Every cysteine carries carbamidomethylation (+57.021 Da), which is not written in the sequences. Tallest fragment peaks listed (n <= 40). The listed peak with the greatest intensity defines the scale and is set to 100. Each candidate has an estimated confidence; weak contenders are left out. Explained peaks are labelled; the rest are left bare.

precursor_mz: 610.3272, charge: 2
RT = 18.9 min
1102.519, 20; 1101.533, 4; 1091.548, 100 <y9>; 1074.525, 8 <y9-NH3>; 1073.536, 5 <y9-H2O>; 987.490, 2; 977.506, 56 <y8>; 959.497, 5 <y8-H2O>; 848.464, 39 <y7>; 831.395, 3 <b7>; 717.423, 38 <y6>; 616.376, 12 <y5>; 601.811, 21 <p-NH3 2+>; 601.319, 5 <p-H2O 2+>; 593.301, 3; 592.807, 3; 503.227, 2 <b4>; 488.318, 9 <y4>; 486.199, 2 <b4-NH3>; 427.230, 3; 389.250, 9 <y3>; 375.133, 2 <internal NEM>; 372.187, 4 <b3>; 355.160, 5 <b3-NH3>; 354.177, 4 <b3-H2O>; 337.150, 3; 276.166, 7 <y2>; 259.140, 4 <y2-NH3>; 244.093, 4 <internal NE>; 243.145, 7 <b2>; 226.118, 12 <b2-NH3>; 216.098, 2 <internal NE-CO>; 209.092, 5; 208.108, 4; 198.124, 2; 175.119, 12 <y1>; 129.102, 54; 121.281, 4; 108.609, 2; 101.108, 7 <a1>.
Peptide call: KNEMTQVITR - 99%
PTMs: none; Mass error: +0.6 ppm; Share of listed intensity explained: 78%; Measured neutral mass: 1218.640 Da; Residues the ladder does not order: none

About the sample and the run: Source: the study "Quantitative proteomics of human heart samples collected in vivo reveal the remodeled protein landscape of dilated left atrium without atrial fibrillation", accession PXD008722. Sample from Homo sapiens. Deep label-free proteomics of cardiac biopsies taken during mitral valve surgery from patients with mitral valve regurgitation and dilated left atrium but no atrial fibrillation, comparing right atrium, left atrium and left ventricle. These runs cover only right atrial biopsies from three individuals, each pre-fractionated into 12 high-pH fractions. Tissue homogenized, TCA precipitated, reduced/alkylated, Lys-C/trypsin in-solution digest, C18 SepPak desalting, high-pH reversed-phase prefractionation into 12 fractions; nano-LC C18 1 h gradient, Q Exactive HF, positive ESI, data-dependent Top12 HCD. Protein digestion was performed with trypsin. Fragmentation mode: HCD.